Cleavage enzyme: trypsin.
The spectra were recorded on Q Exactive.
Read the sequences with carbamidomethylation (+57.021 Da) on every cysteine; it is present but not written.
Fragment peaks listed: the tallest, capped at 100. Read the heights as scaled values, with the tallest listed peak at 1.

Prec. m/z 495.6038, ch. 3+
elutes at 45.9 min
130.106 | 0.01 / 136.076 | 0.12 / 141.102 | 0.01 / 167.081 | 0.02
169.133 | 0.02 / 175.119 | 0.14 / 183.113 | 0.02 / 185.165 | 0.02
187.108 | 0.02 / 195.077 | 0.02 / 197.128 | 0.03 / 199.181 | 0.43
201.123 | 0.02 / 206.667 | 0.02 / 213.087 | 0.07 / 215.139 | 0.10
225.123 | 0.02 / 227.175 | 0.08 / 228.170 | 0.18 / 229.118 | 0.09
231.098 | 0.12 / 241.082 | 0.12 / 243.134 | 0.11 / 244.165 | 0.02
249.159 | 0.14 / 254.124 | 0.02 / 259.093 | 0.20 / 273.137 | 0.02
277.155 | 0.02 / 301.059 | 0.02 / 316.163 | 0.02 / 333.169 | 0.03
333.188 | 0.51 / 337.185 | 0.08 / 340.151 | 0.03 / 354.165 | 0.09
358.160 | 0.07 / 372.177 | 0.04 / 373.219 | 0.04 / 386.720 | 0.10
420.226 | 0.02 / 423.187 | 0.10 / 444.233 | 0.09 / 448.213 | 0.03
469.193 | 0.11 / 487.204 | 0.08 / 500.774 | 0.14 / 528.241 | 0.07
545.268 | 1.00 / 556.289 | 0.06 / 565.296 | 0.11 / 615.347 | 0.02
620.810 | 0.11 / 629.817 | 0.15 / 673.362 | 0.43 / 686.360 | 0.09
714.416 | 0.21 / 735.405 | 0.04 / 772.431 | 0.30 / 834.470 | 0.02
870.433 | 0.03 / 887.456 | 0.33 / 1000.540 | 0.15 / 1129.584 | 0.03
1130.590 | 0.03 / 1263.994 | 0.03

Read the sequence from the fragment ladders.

With m/z 495.6038 and charge 3+, the precursor has a neutral mass of 1483.790 Da.

y series, read from the C-terminus, beginning at water plus a proton (19.018):
y1 175.119: +156.101 = R
y3 333.188: +158.069 = possibly A + S, or G + T
y4 448.213: +115.025 = D
y5 545.268: +97.055 = P
y6 673.362: +128.094 = K
y7 772.431: +99.069 = V
y8 887.456: +115.025 = D
y9 1000.540: +113.084 = L/I
y10 1129.584: +129.044 = E
The last y ion falls 355.21 short of MH+, which corresponds to a gap, not read here

Together the steps give <gap 355.21>ELDVKPD<gap 158.069>R, with each open stretch written as its mass. Each L may be isoleucine.

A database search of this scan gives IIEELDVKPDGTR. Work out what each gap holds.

- IIE: calculated 355.211, observed 355.21
- GT: calculated 158.069, observed 158.069
Its calculated mass is 1483.788 Da, and the precursor gives 1483.790.

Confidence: firm
Assignments: 175.119 = y1, 333.188 = y3, 448.213 = y4, 545.268 = y5, 273.137 = y5++, 673.362 = y6, 337.185 = y6++, 772.431 = y7, 386.720 = y7++, 887.456 = y8, 444.233 = y8++, 1000.540 = y9, 500.774 = y9++, 1129.584 = y10, 565.296 = y10++, 629.817 = y11++, 686.360 = y12++, 227.175 = b2, 316.163 = y3-NH3, 528.241 = y5-NH3, 870.433 = y8-NH3, 556.289 = y10-H2O++, 620.810 = y11-H2O++, 199.181 = a2, 201.123 = LD-CO internal, 213.087 = PD internal, 215.139 = IE-CO internal, 225.123 = IE-H2O internal, 228.170 = VK internal, 229.118 = LD internal, 231.098 = EE-CO internal, 241.082 = EE-H2O internal, 243.134 = IE internal, 259.093 = EE internal, 340.151 = ELD-H2O internal, 354.165 = IEE-H2O internal, 358.160 = ELD internal, 372.177 = IEE internal, 487.204 = EELD internal, 1130.590 = y10 iso1